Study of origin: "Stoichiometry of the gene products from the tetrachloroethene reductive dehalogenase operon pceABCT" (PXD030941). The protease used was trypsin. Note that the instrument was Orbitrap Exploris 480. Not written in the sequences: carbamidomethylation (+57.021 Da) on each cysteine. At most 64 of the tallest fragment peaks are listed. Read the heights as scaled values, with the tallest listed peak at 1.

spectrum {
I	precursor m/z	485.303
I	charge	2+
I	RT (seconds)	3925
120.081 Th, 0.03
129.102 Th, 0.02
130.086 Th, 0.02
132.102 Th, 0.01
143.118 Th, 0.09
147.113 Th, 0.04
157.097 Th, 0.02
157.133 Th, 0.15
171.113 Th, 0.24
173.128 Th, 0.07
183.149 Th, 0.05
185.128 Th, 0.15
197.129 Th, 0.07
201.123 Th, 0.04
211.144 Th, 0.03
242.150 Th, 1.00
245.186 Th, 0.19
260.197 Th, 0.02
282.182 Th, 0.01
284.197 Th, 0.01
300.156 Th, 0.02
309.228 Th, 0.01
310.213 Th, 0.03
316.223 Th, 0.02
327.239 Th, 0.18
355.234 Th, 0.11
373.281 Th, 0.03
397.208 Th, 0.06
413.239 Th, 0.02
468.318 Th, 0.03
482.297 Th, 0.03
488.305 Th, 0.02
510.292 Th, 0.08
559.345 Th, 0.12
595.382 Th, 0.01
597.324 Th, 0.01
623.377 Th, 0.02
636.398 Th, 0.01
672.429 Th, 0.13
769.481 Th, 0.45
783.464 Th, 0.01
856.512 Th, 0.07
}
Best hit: ISPLADLIK
Confidence: 99%
Runners-up: none found
Mods: none
Intensity explained: 34%
Neutral mass: 968.591 Da
Explained peaks:
| m/z | ion |
|---|---|
| 129.102 | y1-H2O |
| 130.086 | y1-NH3 |
| 147.113 | y1 |
| 173.128 | a2 |
| 201.123 | b2 |
| 260.197 | y2 |
| 282.182 | internal PLA |
| 300.156 | internal LAD |
| 373.281 | y3 |
| 397.208 | internal PLAD |
| 413.239 | internal LADL |
| 482.297 | b5 |
| 488.305 | y4 |
| 510.292 | internal PLADL |
| 559.345 | y5 |
| 597.324 | b6 |
| 623.377 | internal PLADLI |
| 672.429 | y6 |
| 769.481 | y7 |
| 856.512 | y8 |